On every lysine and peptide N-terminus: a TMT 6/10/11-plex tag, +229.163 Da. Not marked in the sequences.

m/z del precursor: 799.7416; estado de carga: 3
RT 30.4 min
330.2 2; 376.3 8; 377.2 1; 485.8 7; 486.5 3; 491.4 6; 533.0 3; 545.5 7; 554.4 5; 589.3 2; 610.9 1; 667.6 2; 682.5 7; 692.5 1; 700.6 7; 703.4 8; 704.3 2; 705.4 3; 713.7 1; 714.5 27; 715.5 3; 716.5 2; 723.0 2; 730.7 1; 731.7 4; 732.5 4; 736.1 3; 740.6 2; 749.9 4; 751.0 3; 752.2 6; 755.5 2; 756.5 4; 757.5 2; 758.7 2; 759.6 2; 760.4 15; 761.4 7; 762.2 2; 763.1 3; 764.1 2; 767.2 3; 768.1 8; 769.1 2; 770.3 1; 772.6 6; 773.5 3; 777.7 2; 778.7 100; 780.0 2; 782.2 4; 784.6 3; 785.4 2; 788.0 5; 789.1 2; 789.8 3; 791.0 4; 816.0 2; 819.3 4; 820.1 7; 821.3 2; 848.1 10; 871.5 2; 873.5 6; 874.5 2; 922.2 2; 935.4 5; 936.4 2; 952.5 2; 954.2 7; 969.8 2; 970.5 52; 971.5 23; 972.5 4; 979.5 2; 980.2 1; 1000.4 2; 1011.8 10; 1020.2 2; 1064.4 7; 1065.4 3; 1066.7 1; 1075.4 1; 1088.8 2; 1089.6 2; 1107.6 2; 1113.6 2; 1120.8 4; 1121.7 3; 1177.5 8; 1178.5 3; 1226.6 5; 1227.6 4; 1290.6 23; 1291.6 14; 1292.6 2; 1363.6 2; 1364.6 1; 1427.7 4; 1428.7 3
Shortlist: {"EM[Oxidation]QADDELLHPLGPDDK": 0.99}
Monoisotopic mass: 2396.1935 Da; Precursor mass error: +3.9 ppm; Bonds covered: 10 of 16; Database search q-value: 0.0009; Taxon: Homo sapiens; Neutral mass: 2396.203 Da; Order not fixed by the main ion series: E1-D6, P14-D15
Peak identities:
mz,ion
376.3,y1+
491.4,y2+
703.4,y4+
760.4,y5+
873.5,y6+
970.5,y7+
1107.6,y8+
554.4,y8++
935.4,b6+
1064.4,b7+
1177.5,b8+
1290.6,b9+
1427.7,b10+
714.5,b10++
848.1,b13++
1011.8,b16++
952.5,y7-H2O+
377.2,y1+ 13C
704.3,y4+ 13C
761.4,y5+ 13C
874.5,y6+ 13C
936.4,b6+ 13C
971.5,y7+ 13C
1065.4,b7+ 13C
1178.5,b8+ 13C
1291.6,b9+ 13C
1428.7,b10+ 13C

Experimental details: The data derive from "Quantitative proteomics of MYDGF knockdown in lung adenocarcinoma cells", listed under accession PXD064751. The sample comes from Homo sapiens. The proteins were cleaved with trypsin. Data were collected with CID fragmentation on Orbitrap Fusion Lumos. The fragment scans are low resolution (about ±0.5 m/z).